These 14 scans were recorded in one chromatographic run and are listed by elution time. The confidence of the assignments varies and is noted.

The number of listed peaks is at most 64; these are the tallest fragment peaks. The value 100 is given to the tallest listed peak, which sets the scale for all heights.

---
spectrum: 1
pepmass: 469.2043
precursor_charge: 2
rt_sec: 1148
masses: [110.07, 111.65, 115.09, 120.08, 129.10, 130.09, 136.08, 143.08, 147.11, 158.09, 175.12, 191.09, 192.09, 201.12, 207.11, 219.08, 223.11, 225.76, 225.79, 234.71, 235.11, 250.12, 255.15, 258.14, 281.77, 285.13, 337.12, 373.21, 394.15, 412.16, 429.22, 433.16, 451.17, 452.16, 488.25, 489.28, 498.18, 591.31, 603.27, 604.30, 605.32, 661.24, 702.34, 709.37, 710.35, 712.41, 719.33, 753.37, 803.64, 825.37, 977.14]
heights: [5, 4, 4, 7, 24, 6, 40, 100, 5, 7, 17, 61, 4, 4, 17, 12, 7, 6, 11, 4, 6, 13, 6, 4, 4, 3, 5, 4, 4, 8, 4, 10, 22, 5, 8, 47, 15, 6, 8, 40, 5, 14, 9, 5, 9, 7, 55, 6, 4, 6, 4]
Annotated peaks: 175.12 y1; 489.28 y4; 604.30 y5; 719.33 y6; 219.08 b2; 158.09 y1-NH3; 191.09 a2
Peptide call: SMDDGEKR
ID confidence: 75%
Competing matches: none found
Neutral mass: 936.394 Da

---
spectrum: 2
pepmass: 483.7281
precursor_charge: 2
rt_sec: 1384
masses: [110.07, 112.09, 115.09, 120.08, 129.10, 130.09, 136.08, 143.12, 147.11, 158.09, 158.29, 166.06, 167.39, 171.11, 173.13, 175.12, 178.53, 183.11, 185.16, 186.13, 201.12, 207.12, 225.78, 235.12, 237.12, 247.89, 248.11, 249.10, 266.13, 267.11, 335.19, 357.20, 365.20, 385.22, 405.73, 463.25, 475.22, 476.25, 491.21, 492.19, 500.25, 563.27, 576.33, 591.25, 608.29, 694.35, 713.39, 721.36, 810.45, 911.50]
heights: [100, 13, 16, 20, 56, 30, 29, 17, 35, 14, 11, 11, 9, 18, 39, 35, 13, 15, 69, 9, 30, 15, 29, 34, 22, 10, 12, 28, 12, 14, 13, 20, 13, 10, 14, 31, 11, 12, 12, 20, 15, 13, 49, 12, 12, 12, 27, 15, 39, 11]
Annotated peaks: none
Peptide call: unassigned
Neutral mass: 965.442 Da

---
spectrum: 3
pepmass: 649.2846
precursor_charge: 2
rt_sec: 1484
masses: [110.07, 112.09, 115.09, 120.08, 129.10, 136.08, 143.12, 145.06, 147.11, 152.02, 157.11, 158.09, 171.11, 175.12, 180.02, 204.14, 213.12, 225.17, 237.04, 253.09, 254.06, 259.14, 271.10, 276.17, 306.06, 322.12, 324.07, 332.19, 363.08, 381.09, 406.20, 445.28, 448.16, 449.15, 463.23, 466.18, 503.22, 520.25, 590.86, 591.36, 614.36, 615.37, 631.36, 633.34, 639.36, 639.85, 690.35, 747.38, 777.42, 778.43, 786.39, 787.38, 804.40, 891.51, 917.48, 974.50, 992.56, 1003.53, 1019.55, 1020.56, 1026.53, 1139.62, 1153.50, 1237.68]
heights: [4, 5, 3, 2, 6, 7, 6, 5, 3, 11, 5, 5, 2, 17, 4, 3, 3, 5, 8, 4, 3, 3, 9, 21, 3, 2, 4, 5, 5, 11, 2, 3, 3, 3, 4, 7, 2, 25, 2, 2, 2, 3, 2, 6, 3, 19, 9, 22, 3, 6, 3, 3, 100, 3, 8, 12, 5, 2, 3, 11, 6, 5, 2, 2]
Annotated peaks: 147.11 y1; 204.14 y2; 332.19 y4; 463.23 y5; 520.25 y6; 129.10 y1-H2O; 112.09 imm R-NH3
Peptide call: RDM[Oxidation]SGGGTGMAGGK
ID confidence: 60%
Competing matches: RDMSGGGTGM[Oxidation]AGGK (5%)
The site of the modification is ambiguous.
Neutral mass: 1296.555 Da

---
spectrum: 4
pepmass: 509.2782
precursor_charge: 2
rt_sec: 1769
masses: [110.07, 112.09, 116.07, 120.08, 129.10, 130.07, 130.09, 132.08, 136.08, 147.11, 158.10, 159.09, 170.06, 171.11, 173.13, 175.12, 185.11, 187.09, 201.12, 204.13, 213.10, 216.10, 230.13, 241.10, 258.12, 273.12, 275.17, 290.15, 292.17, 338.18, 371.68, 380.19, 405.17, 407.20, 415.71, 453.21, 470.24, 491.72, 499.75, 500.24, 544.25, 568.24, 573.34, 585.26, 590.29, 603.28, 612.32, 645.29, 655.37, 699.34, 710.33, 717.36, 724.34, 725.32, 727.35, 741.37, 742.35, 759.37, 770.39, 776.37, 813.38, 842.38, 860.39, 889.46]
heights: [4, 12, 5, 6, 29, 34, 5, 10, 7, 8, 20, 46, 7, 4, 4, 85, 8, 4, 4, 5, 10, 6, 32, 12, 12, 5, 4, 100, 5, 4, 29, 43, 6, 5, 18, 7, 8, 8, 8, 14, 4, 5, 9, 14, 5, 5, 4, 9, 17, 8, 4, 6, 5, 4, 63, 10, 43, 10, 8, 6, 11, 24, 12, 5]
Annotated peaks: 147.11 y1; 204.13 y2; 275.17 y3; 590.29 y5; 776.37 y6; 889.46 y7; 129.10 y1-H2O; 130.09 y1-NH3; 159.09 imm W
Peptide call: KLWWEAGK
ID confidence: 90%
Competing matches: none found
Mods: none
Theoretical neutral mass: 1016.5444 Da
Precursor error: -2.5 ppm
Neutral mass: 1016.542 Da

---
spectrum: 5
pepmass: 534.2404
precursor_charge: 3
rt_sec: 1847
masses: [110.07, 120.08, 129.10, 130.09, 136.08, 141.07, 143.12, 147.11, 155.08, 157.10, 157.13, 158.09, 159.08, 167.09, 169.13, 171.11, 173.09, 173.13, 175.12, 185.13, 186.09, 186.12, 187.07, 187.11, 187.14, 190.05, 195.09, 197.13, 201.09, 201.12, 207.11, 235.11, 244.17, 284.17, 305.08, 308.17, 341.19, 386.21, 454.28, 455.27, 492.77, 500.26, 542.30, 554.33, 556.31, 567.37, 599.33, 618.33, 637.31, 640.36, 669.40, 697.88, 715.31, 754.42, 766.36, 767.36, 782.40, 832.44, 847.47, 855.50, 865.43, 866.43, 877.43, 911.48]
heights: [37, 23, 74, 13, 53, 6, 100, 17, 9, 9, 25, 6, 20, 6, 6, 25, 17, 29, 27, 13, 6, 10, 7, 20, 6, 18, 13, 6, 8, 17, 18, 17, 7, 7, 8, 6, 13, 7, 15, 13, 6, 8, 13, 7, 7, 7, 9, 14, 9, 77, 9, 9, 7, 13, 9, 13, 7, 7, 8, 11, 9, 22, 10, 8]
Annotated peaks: none
Peptide call: unassigned
Neutral mass: 1599.699 Da

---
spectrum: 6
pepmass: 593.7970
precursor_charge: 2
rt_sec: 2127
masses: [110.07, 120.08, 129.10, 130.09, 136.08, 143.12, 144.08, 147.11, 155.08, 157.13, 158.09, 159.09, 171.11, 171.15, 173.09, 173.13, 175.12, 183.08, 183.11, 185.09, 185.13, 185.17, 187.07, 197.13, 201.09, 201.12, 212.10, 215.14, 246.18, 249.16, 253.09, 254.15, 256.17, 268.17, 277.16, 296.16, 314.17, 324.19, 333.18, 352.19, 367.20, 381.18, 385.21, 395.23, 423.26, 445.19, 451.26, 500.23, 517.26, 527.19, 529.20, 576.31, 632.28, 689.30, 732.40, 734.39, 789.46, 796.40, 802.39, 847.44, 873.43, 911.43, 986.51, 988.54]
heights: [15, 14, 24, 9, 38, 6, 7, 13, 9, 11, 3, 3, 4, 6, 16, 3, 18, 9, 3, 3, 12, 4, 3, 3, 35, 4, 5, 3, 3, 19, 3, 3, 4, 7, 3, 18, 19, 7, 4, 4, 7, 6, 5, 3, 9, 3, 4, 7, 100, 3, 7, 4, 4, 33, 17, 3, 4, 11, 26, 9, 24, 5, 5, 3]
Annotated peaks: 175.12 y1; 517.26 y4; 632.28 y5; 689.30 y6; 802.39 y7; 873.43 y8; 986.51 y9; 201.09 b2; 314.17 b3; 385.21 b4; 158.09 y1-NH3; 500.23 y4-NH3; 183.08 b2-H2O; 296.16 b3-H2O; 367.20 b4-H2O; 173.09 a2; 143.12 int. LG-CO; 157.13 int. AL-CO; 171.11 int. LG; 185.13 int. AL; 212.10 int. PN; 256.17 int. ALA
Peptide call: EALALGDPNMR
ID confidence: 99%
Competing matches: none found
Mods: none
Theoretical neutral mass: 1185.5812 Da
Precursor error: -1.5 ppm
Neutral mass: 1185.579 Da

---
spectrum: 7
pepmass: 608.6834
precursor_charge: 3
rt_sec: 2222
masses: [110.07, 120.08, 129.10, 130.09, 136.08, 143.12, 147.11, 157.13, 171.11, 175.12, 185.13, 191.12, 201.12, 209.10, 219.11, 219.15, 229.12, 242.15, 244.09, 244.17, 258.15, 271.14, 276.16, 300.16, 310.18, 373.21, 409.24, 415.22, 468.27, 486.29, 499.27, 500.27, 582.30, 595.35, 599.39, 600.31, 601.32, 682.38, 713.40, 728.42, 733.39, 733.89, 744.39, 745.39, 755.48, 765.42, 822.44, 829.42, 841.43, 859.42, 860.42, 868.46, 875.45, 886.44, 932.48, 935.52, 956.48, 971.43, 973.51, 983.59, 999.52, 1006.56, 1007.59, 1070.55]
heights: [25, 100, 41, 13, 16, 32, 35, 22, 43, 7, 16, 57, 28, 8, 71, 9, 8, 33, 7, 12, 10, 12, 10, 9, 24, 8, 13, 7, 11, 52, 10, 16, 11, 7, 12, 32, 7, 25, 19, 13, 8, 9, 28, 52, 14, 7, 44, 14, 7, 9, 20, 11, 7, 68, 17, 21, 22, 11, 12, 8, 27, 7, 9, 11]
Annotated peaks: 147.11 y1; 244.17 y2; 599.39 y5; 755.48 y7; 983.59 y9; 499.27 b4; 600.31 b5; 713.40 b6; 956.48 b8; 129.10 y1-H2O; 130.09 y1-NH3; 120.08 b2-NH3(2+); 582.30 b5-H2O; 271.14 int. GVN
Peptide call: RVDQTLQDLGVNLKPK
ID confidence: 98%
Competing matches: none found
Mods: none
Theoretical neutral mass: 1823.0265 Da
Precursor error: +1.0 ppm
Neutral mass: 1823.028 Da
Probably co-isolated: GDLGM[Oxidation]EIPIEK, 2+, precursor 609.31. Ions: 276.16 y2; 486.29 y4; 728.42 y6; 875.45 y7; 932.48 y8

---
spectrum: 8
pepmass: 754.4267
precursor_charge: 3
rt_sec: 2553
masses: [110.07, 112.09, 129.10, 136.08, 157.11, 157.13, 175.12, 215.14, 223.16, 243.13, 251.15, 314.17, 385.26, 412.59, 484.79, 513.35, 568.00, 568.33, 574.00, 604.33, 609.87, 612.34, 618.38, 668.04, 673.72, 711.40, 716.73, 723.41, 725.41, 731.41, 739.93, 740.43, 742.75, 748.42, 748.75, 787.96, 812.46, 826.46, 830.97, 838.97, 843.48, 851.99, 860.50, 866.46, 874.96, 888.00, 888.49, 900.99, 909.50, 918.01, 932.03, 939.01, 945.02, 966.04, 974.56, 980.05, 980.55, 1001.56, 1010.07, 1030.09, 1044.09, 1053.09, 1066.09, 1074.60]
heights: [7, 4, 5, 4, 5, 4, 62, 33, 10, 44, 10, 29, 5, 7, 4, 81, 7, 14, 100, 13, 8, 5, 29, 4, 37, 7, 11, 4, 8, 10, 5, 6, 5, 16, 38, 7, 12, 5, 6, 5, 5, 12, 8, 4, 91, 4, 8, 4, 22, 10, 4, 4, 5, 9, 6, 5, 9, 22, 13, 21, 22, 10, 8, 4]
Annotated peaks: none
Peptide call: unknown
Neutral mass: 2260.258 Da

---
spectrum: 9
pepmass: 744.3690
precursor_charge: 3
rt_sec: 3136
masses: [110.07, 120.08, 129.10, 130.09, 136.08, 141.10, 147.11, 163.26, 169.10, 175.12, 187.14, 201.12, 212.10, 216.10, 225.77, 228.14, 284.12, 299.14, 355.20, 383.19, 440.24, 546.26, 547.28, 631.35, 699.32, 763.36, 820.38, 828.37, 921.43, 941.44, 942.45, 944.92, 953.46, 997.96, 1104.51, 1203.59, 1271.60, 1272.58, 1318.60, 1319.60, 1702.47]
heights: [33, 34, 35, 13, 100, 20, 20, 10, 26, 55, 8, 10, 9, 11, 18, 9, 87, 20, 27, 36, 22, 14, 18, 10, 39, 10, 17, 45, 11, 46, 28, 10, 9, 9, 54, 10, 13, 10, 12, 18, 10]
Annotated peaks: none
Peptide call: none found
Neutral mass: 2230.085 Da

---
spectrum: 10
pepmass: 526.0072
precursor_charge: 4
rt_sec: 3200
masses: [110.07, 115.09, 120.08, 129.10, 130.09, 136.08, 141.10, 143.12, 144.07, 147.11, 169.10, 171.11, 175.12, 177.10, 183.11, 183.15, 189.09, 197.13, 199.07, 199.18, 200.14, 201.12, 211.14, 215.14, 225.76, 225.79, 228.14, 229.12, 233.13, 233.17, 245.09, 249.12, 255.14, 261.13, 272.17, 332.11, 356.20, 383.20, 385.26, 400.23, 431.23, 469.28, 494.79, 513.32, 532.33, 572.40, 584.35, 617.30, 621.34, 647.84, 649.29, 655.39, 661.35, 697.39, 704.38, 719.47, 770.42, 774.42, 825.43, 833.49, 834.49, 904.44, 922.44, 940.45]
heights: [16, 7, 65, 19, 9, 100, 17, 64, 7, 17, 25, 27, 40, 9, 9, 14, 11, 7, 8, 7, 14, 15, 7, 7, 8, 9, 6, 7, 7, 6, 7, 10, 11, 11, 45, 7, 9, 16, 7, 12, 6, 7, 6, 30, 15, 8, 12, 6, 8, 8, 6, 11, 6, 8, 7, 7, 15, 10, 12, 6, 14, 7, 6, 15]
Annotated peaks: none
Peptide call: unidentified
Neutral mass: 2100.000 Da

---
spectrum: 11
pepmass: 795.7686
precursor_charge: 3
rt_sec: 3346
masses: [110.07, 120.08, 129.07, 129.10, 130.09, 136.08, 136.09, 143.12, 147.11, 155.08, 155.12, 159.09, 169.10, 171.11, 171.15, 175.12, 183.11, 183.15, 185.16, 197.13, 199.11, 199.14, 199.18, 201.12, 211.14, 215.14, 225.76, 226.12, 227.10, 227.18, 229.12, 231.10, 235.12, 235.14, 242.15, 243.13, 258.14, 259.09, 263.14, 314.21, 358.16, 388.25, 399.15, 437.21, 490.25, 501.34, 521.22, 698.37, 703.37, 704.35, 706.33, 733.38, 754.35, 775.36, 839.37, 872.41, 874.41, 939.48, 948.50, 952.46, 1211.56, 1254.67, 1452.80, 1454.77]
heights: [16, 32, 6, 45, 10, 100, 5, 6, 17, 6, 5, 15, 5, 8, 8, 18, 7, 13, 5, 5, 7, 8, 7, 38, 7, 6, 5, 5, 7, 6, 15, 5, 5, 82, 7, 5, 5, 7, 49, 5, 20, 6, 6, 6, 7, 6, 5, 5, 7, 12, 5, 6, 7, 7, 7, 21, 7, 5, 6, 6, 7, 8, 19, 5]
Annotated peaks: none
Peptide call: not identified
Neutral mass: 2384.284 Da

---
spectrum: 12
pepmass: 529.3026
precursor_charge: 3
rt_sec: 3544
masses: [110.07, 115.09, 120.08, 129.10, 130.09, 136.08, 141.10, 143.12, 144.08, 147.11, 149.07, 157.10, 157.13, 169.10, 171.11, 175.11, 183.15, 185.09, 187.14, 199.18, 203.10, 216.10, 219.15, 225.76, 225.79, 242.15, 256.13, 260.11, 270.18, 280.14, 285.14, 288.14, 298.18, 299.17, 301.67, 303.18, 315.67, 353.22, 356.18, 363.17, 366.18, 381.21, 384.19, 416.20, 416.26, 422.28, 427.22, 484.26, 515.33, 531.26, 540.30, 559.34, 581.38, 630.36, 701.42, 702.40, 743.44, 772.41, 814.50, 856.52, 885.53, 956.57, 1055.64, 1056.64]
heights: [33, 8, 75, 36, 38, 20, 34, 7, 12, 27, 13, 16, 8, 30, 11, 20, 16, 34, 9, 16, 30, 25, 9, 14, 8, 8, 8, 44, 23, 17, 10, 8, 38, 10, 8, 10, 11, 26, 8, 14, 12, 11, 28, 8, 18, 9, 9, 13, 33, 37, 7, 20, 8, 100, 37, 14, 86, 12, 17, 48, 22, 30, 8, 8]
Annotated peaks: none
Peptide call: not identified
Neutral mass: 1584.886 Da

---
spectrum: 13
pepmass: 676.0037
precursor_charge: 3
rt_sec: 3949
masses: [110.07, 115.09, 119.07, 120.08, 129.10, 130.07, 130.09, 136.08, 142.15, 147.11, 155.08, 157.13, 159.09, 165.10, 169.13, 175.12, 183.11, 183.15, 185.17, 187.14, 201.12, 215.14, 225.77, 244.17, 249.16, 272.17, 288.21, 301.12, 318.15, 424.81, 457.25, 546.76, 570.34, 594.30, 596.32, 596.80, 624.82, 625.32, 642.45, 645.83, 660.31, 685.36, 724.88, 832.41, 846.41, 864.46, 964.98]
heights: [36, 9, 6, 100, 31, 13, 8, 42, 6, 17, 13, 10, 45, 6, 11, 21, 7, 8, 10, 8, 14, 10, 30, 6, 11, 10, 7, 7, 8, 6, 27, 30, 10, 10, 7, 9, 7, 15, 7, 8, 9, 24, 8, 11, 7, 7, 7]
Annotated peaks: 175.12 y1; 272.17 y2; 457.25 y4; 570.34 y5; 685.36 y6; 832.41 y7; 660.31 y11(2+); 594.30 b5; 249.16 a2; 155.08 int. PG; 318.15 int. AM[Oxidation]V; 120.08 imm F; 136.08 imm Y; 159.09 imm W
Peptide call: LYAM[Oxidation]VLPGFWM[Oxidation]DIGQPR
ID confidence: 90%
Competing matches: none found
Mods: oxidation on M4 and oxidation on M11
Theoretical neutral mass: 2024.9852 Da
Precursor error: +2.0 ppm
Neutral mass: 2024.989 Da

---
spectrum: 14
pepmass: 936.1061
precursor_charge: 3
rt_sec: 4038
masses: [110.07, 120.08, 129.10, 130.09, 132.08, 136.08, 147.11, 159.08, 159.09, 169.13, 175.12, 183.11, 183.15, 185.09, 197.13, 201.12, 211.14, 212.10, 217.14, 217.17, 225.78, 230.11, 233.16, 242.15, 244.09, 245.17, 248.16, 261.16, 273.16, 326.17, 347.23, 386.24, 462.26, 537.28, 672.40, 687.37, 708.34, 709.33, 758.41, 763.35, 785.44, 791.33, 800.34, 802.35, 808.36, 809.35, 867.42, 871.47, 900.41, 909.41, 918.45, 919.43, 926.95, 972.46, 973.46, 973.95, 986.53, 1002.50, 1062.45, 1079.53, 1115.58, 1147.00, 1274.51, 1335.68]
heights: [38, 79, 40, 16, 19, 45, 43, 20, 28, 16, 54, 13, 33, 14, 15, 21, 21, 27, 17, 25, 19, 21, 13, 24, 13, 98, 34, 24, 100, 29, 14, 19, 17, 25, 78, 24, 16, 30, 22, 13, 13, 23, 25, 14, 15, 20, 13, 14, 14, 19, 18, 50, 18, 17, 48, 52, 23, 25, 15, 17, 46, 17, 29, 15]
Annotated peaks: none
Peptide call: none found
Neutral mass: 2805.296 Da

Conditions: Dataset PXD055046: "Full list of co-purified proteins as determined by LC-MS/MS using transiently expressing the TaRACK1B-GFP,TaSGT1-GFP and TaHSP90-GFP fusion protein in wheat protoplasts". Sample source (organism): Triticum aestivum. GFP-tagged wheat proteins TaRACK1B, TaSGT1 and TaHSP90 were transiently expressed in wheat protoplasts and immunoprecipitated to identify their co-purifying interacting proteins by LC-MS/MS. Each run holds the pull-down of one bait protein. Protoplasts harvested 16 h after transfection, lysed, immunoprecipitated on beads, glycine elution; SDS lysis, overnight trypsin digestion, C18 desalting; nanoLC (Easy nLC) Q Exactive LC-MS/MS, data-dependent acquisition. Sample details: material: protoplasts; genotype: transient expression of TaSGT1-GFP; treatment: bait TaSGT1-GFP; time: 16 h after transfection; extract: immunoprecipitation eluate. Enzyme used for proteolysis: trypsin. Fragmentation technique: HCD.